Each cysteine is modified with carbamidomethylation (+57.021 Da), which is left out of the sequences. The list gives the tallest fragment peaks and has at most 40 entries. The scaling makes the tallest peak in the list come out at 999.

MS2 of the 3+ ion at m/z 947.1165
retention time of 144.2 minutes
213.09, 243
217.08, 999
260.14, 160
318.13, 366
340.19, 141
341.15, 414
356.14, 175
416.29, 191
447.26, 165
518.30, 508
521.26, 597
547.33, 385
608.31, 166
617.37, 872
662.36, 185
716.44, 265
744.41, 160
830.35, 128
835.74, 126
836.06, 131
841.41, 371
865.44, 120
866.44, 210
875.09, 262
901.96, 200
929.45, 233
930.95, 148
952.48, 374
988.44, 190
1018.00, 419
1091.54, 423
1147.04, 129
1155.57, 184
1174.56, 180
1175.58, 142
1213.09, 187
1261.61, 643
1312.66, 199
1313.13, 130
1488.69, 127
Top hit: SETPDQFMTADETRNLQNVDMKIGV
P(correct): 99%
Next best: nothing close
Modifications: none; Formula: C118H191N33O44S2; Calculated monoisotopic mass: 2838.3164 Da; Mass error: +4.0 ppm; Species: Homo sapiens
Peak assignments:
| m/z | ion |
|---|---|
| 213.09 | internal-PD |
| 217.08 | b2 |
| 260.14 | internal-MK |
| 318.13 | b3 |
| 341.15 | internal-PDQ |
| 416.29 | y4 |
| 547.33 | y5 |
| 662.36 | y6 |
| 744.41 | y13++ |
| 841.41 | y22+++ |
| 866.44 | y15++ |
| 875.09 | y23+++ |
| 901.96 | y16++ |
| 952.48 | y17++ |
| 1018.00 | y18++ |
| 1091.54 | y19++ |
| 1147.04 | y20-NH3++ |
| 1155.57 | y20++ |
| 1213.09 | y21++ |
| 1261.61 | y22++ |

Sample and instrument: The origin of the sample is Homo sapiens. Experimental condition: material: glioblastoma cell line cells. Fragmented by HCD.